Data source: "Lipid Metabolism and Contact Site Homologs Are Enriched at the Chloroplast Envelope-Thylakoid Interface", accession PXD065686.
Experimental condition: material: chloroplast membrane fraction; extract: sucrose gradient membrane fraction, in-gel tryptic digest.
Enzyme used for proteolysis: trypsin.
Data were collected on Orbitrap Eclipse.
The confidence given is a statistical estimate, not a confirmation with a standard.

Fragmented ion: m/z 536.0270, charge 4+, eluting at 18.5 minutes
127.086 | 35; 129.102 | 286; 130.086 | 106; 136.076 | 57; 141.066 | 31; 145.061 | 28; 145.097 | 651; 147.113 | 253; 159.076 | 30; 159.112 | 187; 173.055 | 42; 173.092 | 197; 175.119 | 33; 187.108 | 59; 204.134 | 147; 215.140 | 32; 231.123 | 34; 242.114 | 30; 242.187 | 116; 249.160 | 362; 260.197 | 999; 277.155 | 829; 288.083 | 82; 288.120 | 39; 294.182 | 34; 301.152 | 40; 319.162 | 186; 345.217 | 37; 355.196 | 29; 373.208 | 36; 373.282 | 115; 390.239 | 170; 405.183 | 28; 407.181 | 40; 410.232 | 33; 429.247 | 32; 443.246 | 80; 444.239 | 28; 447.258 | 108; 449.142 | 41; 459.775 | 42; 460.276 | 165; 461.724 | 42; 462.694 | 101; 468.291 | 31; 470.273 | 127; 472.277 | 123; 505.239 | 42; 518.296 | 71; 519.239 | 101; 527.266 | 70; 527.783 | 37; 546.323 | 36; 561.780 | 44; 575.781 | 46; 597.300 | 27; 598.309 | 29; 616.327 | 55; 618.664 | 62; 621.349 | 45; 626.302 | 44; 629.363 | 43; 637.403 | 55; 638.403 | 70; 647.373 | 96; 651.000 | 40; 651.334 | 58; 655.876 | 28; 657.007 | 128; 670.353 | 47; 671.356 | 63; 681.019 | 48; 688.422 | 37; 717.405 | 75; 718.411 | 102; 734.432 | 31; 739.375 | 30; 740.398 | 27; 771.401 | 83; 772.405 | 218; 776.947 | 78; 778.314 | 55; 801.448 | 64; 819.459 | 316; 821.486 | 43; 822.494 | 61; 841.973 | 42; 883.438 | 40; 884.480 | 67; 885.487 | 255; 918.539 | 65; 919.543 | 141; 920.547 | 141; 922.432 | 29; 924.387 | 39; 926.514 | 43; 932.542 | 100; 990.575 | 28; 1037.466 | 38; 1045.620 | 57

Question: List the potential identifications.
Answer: TADGDEGGKHQLITATVKDGK
Probability: 0.99
Other possibilities: none found

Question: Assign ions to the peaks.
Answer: 145.10 -> a2, 819.46 -> y8, 129.10 -> y1-H2O, 147.11 -> y1, 173.09 -> b2, 319.16 -> y3, 204.13 -> y2, 657.01 -> y19^3+, 447.26 -> y4, 130.09 -> y1-NH3, 718.41 -> y7, 932.54 -> y9, 647.37 -> y6, 288.08 -> int DGD, 776.95 -> y15^2+, 518.30 -> y15^3+, 801.45 -> y8-H2O, 618.66 -> y18^3+, 187.11 -> y2-NH3, 1045.62 -> y10, 629.36 -> y6-H2O, 301.15 -> y3-H2O, 288.12 -> b3, 546.32 -> y5, 373.21 -> int TATV, 410.23 -> y8^2+, 429.25 -> y4-H2O, 655.88 -> y12^2+

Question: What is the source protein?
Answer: Oxygen-evolving enhancer protein 2, chloroplastic (PSBP, P16059, Pisum sativum), residues 208 to 228; number of other genes with the same peptide: 1.

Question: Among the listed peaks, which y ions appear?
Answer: y1, y2, y3, y4, y5, y6, y7, y8, y9, y10, y12, y15, y18 and y19.

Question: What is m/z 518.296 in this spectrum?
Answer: m/z 518.296 is identified as y15^3+, representing the last 15 residues (GGKHQLITATVKDGK), charge 3+.